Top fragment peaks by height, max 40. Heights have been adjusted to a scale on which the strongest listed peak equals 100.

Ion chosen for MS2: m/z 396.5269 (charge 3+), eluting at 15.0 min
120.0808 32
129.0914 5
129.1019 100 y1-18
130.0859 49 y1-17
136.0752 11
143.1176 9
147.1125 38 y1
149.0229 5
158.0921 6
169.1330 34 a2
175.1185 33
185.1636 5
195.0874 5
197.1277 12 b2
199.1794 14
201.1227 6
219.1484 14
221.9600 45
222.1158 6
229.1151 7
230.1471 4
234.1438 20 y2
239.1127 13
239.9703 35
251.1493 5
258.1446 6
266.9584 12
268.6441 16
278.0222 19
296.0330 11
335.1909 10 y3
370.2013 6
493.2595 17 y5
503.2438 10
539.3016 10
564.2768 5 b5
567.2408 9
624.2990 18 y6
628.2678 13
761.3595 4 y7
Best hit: PVETHMSATSK, confident
Modified residues: none | Calculated monoisotopic mass: 1186.5652 Da | Error: -5.3 ppm | Explained intensity: 45% | Cleavages seen: 7 of 10 | Protein: Protein OSCP1 (Oscp1, Q8BHW2) | Position in protein: 256-266 | Species: Mus musculus | Order not fixed by the main ion series: P1-V2, E3-T4, S7-A8

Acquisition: Taxon: Mus musculus. Sample details: material: male germ cells; fraction: fraction 2. Enzymatic digestion was performed using trypsin. Spectra from Q Exactive HF, fragmentation method HCD.